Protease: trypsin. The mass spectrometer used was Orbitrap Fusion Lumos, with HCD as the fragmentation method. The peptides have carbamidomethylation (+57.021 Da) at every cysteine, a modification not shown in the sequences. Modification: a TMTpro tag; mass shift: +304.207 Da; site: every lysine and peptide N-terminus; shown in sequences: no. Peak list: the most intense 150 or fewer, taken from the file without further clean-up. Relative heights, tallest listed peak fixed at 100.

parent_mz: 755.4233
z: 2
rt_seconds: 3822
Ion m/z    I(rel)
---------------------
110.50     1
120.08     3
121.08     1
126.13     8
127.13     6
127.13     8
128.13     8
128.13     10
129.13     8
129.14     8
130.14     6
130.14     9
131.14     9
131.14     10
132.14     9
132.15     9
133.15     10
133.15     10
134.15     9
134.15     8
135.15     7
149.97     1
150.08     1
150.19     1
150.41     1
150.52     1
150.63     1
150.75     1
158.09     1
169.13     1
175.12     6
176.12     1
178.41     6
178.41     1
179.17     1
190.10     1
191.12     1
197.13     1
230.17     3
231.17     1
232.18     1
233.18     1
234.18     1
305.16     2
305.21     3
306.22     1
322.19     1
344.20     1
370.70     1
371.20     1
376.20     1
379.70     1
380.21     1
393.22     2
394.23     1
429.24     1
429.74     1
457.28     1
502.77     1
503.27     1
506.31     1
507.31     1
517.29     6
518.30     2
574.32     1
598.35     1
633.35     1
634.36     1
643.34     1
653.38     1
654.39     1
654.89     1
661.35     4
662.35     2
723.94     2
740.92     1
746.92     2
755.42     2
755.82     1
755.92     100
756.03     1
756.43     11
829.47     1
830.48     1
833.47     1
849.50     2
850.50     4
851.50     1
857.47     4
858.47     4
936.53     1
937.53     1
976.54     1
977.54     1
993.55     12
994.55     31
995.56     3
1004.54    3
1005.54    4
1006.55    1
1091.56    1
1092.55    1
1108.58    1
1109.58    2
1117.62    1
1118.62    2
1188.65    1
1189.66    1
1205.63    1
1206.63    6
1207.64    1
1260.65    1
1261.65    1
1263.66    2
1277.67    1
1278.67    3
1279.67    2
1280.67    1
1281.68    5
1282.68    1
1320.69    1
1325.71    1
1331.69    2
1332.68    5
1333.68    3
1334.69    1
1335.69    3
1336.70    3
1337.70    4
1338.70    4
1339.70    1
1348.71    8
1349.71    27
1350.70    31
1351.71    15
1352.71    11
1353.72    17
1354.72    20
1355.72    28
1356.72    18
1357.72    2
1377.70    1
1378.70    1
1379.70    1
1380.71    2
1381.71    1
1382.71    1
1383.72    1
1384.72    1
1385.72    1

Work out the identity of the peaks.
993.55 is y9 | 133.15 is reporter | 133.15 is reporter | 131.14 is reporter | 128.13 is reporter | 132.14 is reporter | 131.14 is reporter | 130.14 is reporter | 134.15 is reporter | 132.15 is reporter | 128.13 is reporter | 129.13 is reporter | 129.14 is reporter | 127.13 is reporter | 134.15 is reporter | 126.13 is reporter | 135.15 is reporter | 130.14 is reporter | 517.29 is b2 | 127.13 is reporter | 175.12 is y1 | 857.47 is b6 | 661.35 is b4 | 858.47 is b6 iso1 | 1004.54 is b7 | 305.21 is intact tag | 120.08 is Imm-F | 849.50 is y7 | 662.35 is b4 iso1 | 518.30 is b2 iso1 | 305.16 is y2-NH3 | 393.22 is y3 | 755.42 is parent²⁺ | 376.20 is y3-NH3 | 976.54 is a7 | 643.34 is b4-H2O | 633.35 is a4 | 322.19 is y2 | 158.09 is y1-NH3 | 977.54 is a7 iso1 | 506.31 is y4 | 1117.62 is b8 | 653.38 is y5 | 574.32 is b3 | 936.53 is y8 | 176.12 is y1 iso1 | 634.36 is a4 iso1 | 507.31 is y4 iso1 | 1108.58 is y10 | 829.47 is a6 | 1188.65 is b9 | 394.23 is y3 iso1 | 830.48 is a6 iso1 | 121.08 is Imm-F iso1 | 306.22 is intact tag iso1

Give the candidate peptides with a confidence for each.
1. PDGSPVFIAFR (prob. 99%)